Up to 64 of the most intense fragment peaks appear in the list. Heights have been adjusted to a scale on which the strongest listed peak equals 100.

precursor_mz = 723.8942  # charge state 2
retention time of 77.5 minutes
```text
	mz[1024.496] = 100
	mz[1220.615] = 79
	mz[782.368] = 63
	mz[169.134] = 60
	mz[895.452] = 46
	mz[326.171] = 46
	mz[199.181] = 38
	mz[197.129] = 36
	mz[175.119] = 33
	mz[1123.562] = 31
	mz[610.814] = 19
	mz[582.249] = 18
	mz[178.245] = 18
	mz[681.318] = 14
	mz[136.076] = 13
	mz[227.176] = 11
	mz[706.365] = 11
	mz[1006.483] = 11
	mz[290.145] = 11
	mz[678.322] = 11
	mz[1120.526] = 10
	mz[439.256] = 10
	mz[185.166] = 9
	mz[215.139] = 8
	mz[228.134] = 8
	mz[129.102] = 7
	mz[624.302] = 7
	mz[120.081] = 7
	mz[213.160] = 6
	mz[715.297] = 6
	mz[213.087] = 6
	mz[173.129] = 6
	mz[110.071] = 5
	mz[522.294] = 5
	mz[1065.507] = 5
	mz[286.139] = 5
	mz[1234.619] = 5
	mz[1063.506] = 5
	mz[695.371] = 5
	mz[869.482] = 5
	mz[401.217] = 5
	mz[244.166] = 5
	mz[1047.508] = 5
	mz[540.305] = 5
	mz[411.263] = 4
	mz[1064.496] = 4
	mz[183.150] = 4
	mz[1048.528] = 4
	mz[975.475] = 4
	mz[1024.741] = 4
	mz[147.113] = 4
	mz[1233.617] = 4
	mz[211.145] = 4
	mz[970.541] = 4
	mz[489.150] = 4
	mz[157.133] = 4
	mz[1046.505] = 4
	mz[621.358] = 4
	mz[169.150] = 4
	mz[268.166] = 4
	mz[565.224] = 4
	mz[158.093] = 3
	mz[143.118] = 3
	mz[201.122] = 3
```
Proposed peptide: IIPVEITVYEDR - very high, 99%
Chemical formula: C66H107N15O21; Theoretical neutral mass: 1445.7766 Da; Error: -1.9 ppm; Cleavages seen: 9 of 11; Source protein: Large ribosomal subunit protein uL11 (rplK, Q2RFN5); Protein positions: 53-64; Organism: Moorella thermoacetica; Precursor neutral mass: 1445.774 Da; Termini: one end was not made by the enzyme; Order taken from the database: Y9-E10
Assignments:
1024.50: y8
1220.62: y10
782.37: y6
169.13: internal PV-28
895.45: y7
326.17: internal PVE
199.18: a2
197.13: internal PV
175.12: y1
1123.56: y9
610.81: y10^2
582.25: y4
681.32: y5
136.08: immonium Y
227.18: b2
1006.48: y8-18
290.15: y2
439.26: internal IPVE
215.14: internal IT
173.13: internal TV-28
540.31: internal PVEIT
183.15: internal IP-28
211.15: internal IP
565.22: y4-17
158.09: y1-17
201.12: internal TV

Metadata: Derived from Moorella thermoacetica ATCC 39073. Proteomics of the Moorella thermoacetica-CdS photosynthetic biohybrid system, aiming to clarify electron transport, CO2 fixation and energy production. Recorded for this sample: strain: ATCC 39073. Protein cleavage by trypsin. Tandem mass spectra were obtained on Orbitrap Fusion Lumos by means of HCD fragmentation.